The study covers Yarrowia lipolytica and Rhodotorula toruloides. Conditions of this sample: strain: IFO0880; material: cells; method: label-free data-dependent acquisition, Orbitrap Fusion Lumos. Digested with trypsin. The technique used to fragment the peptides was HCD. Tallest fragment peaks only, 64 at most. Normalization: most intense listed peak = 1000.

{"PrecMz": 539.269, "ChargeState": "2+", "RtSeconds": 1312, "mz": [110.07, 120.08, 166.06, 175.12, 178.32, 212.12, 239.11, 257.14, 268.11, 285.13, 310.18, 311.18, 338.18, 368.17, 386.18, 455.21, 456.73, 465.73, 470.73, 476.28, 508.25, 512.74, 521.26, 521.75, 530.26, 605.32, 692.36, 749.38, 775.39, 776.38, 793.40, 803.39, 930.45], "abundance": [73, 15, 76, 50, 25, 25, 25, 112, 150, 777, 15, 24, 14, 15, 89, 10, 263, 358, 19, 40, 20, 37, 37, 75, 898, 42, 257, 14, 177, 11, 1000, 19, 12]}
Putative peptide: FHTSETSLR, high
Elemental formula: C46H72N14O16; Explained intensity: 88%; Bond coverage: 6 of 8; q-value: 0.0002; Order not fixed by the main ion series: T6-L8
Annotated peaks: H immonium 110.07, F immonium 120.08, y1 175.12, int HT 239.11, a2 257.14, b2 285.13, b3-H2O 368.17, b3 386.18, y8-H2O++ 456.73, y8++ 465.73, y4 476.28, parent-H2O++ 530.26, y5 605.32, y6 692.36, y7-H2O 775.39, y7-NH3 776.38, y7 793.40, y8 930.45